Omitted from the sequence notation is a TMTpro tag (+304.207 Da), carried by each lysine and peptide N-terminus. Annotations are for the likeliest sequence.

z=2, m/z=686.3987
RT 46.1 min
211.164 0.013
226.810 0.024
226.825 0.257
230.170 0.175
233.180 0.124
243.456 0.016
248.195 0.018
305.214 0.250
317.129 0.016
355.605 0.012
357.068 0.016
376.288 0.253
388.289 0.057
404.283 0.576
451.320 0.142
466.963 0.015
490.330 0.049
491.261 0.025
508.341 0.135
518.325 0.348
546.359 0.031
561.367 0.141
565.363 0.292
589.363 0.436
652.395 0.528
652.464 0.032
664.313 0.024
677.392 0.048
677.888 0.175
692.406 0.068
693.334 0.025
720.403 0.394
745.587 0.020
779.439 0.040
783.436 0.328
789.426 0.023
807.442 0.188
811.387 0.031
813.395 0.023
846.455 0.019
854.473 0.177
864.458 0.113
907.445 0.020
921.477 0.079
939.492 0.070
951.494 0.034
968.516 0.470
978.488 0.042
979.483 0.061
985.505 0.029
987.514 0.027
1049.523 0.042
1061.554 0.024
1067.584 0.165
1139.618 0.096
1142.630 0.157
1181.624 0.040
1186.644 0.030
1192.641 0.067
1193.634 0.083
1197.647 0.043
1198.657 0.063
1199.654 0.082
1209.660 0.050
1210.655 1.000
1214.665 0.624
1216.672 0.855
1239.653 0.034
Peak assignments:
305.214  whole tag
317.129  int(NAM)
376.288  a1+
404.283  b1+
451.320  y1+
490.330  a2+
508.341  y2+
518.325  b2+
561.367  a3+
565.363  y3+
589.363  b3+
652.395  y4+
677.392  precursor-H2O++
677.888  precursor-NH3++
692.406  a4+
720.403  b4+
779.439  a5+
783.436  y5+
789.426  b5-H2O+
807.442  b5+
854.473  y6+
864.458  b6+
921.477  b7+
951.494  y7-NH3+
968.516  y7+
Proposed peptide: VNAMSGGK
Posterior probability: 0.99
Modifications: only the fixed ones
Chemical formula: C46[13C]14H104N12[15N]4O17S
Monoisotopic mass: 1370.7837 Da
Mass error: -0.6 ppm
Share of listed intensity explained: 53%
Bond coverage: 7 of 7
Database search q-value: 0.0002
Residues the ladder does not order: none

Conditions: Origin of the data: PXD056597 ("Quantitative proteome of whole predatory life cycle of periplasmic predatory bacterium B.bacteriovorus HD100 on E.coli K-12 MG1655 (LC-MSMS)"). organism=Bdellovibrio bacteriovorus HD100. Sample conditions: strain: HD100 and K-12 MG1655; material: cell pellet; genotype: wild type; medium: Ca/HEPES buffer. Enzymatic digestion was performed using trypsin. For these measurements the instrument was Orbitrap Fusion Lumos.